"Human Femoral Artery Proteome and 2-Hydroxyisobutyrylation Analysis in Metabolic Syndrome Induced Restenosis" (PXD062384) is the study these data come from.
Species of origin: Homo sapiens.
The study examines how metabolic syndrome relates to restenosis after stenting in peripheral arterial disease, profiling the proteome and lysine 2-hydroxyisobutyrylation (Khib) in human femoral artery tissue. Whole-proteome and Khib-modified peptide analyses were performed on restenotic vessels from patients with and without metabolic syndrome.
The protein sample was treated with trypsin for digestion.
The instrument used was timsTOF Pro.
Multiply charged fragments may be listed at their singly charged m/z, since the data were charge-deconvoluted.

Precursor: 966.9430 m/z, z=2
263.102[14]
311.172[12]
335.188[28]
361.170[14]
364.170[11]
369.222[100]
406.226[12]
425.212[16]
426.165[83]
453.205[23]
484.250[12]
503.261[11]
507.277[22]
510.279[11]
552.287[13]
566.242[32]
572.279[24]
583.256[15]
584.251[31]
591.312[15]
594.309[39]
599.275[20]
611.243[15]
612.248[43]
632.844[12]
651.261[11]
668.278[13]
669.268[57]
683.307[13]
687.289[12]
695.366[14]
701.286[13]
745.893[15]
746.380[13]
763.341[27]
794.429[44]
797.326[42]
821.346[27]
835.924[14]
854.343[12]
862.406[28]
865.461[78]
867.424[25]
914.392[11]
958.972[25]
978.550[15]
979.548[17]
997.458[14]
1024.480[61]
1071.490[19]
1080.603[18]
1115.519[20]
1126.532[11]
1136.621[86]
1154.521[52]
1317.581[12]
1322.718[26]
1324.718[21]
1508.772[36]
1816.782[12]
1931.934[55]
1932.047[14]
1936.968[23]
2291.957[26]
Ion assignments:
  369.222 y3
  484.250 y4
  599.275 y5
  1024.480 y8
  453.205 b5-NH3
  763.341 b7-NH3
  1317.581 b11-NH3
Best hit: ALGNNFYEYYVDDPPR (probable, 90%)
Cleavages seen: 4 of 15 | Organism: Homo sapiens | Observed mass: 1931.871 Da